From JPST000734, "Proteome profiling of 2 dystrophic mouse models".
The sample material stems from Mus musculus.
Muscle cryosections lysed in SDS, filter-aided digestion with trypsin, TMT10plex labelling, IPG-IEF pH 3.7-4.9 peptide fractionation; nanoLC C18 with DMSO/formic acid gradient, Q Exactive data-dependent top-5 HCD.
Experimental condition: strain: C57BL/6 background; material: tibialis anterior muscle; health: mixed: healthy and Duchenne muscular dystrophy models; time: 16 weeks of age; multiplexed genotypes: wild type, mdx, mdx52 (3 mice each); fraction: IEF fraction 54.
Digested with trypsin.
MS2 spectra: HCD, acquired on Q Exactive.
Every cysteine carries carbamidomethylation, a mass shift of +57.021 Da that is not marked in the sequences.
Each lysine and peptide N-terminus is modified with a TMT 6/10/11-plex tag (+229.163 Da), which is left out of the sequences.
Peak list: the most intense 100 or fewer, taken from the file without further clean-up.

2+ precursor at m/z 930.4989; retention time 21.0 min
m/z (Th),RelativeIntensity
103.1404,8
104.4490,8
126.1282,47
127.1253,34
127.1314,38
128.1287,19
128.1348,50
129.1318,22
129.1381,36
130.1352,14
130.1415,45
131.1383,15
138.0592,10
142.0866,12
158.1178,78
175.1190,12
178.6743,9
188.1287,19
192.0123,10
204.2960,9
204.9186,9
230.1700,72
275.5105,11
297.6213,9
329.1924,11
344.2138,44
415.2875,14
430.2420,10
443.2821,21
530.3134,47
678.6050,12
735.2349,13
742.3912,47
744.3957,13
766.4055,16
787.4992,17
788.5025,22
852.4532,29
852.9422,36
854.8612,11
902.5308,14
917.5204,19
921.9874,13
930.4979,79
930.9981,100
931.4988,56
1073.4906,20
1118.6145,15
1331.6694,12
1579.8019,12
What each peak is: [(930.9981, "precursor^2+ 13C"), (930.4979, "precursor^2+"), (230.1700, "intact tag"), (931.4988, "precursor^2+ 13C2"), (128.1348, "reporter"), (742.3912, "b6"), (126.1282, "reporter"), (530.3134, "b4"), (130.1415, "reporter"), (344.2138, "b2"), (127.1314, "reporter"), (129.1381, "reporter"), (127.1253, "reporter"), (129.1318, "reporter"), (443.2821, "b3"), (1073.4906, "b9"), (128.1287, "reporter"), (787.4992, "y5"), (766.4055, "b11^2+"), (131.1383, "reporter"), (415.2875, "a3"), (130.1352, "reporter"), (902.5308, "y6"), (921.9874, "precursor-NH3^2+"), (175.1190, "y1"), (329.1924, "y3"), (430.2420, "y4")]
Leading candidate: GGVSPDSEDKTPGR, probability 99%
Elemental formula: C72[13C]8H132N20[15N]2O28
Error: +2.3 ppm
Backbone bonds with an ion: 9 of 13
Taxon: Mus musculus
Residues whose order the peaks leave open: G1-G2, P5-D6, S7-E8, P12-G13